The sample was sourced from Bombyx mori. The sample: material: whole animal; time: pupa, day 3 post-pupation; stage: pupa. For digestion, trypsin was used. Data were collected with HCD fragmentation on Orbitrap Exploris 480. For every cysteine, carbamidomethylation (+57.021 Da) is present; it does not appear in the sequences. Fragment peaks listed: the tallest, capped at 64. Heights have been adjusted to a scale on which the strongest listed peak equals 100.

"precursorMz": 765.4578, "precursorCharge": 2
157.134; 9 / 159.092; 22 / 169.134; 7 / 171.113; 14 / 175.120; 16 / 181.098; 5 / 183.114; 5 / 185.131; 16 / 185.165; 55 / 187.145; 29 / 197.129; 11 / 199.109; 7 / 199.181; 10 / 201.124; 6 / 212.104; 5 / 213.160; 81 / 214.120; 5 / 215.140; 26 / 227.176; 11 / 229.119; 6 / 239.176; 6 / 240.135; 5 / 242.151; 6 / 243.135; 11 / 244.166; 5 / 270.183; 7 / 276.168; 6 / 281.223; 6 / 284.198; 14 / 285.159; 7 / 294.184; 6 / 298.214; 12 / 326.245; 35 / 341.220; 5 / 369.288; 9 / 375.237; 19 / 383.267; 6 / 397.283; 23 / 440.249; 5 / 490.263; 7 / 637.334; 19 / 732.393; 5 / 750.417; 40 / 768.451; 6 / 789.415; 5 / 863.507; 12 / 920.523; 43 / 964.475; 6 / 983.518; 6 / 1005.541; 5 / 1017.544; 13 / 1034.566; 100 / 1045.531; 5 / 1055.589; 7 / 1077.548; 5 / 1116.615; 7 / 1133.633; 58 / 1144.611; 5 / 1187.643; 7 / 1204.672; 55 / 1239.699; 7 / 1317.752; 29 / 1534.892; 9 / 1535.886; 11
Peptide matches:
1. VLLAVNGIIFDVTR [0.99]
PTMs: none
Elemental formula: C71H120N18O19
Error: +2.2 ppm
Share of listed intensity explained: 74%
Bonds covered: 12 of 13
Protein match: Cytochrome b5 heme-binding domain-containing protein (A0A8R2R2Y2)
Protein's organism: Bombyx mori
Neutral mass: 1528.901 Da
Residues the ladder does not order: V1-L2
Peak labels: [(157.134, "int(LA-CO)"), (171.113, "int(AV)"), (175.120, "y1"), (183.114, "int(VT-H2O)"), (185.131, "int(LA)"), (185.165, "a2"), (199.181, "int(LL-CO)"), (201.124, "int(VT)"), (213.160, "b2"), (214.120, "int(VN)"), (227.176, "int(LL)"), (276.168, "y2"), (284.198, "int(LAV)"), (285.159, "int(AVN)"), (298.214, "int(LLA)"), (326.245, "b3"), (369.288, "a4"), (375.237, "y3"), (397.283, "b4"), (490.263, "y4"), (637.334, "y5"), (750.417, "y6"), (863.507, "y7"), (920.523, "y8"), (1017.544, "y9-NH3"), (1034.566, "y9"), (1116.615, "y10-NH3"), (1133.633, "y10"), (1187.643, "y11-NH3"), (1204.672, "y11"), (1317.752, "y12")]